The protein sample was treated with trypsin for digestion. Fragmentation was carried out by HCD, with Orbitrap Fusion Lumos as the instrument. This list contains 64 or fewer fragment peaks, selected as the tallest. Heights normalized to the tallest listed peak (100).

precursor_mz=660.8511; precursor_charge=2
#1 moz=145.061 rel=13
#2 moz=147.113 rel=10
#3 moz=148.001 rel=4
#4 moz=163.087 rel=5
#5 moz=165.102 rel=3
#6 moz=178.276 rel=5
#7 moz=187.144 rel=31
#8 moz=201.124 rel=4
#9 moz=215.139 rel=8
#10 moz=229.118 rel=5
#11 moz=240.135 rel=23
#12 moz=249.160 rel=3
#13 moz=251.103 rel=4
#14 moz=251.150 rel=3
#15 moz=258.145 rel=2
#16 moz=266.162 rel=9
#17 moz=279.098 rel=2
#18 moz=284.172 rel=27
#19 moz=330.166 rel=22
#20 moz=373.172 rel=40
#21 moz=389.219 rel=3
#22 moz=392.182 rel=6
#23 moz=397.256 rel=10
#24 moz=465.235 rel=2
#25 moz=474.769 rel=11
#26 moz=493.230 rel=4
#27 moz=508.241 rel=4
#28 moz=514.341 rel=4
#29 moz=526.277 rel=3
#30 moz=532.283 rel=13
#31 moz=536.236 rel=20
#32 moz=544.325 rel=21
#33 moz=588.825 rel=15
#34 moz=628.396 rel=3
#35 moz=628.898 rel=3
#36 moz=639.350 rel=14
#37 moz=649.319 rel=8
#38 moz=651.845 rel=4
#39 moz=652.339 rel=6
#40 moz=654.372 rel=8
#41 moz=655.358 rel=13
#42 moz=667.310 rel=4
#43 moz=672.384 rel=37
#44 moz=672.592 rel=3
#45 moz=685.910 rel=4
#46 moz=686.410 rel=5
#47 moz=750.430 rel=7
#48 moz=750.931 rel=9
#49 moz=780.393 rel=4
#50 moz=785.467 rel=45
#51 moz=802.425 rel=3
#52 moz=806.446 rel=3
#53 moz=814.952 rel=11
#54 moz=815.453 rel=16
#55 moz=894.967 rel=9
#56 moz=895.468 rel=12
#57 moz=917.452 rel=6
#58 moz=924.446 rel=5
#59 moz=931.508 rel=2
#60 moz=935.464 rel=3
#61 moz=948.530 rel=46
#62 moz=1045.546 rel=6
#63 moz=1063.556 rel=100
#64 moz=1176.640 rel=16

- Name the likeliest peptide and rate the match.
  [+43.0058]-TIDYIQFLHK 90%

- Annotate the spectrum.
  145.061	b1
147.113	y1
201.124	internal ID-CO
229.118	internal ID
240.135	b2-H2O
251.103	internal DY-CO
251.150	internal LH
258.145	b2
266.162	y2-H2O
279.098	internal DY
284.172	y2
373.172	b3
389.219	internal IQF
392.182	internal IDY
397.256	y3
474.769	y7(2+)
508.241	a4
526.277	internal QFLH
532.283	y8(2+)
536.236	b4
544.325	y4
588.825	y9(2+)
649.319	b5
651.845	precursor-H2O(2+)
652.339	precursor-NH3(2+)
655.358	y5-NH3
672.384	y5
785.467	y6
924.446	b7
931.508	y7-NH3
948.530	y7
1045.546	y8-H2O
1063.556	y8
1176.640	y9

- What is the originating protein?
  Max-like protein X (MLX, Q9UH92, Homo sapiens), residues 180 to 189; it is shared, with other genes numbering 1.

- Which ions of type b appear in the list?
  b1, b2, b3, b4, b5 and b7.

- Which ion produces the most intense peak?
  m/z 1063.556 corresponds to y8, i.e. the last 8 residues (DYIQFLHK), charge 1+.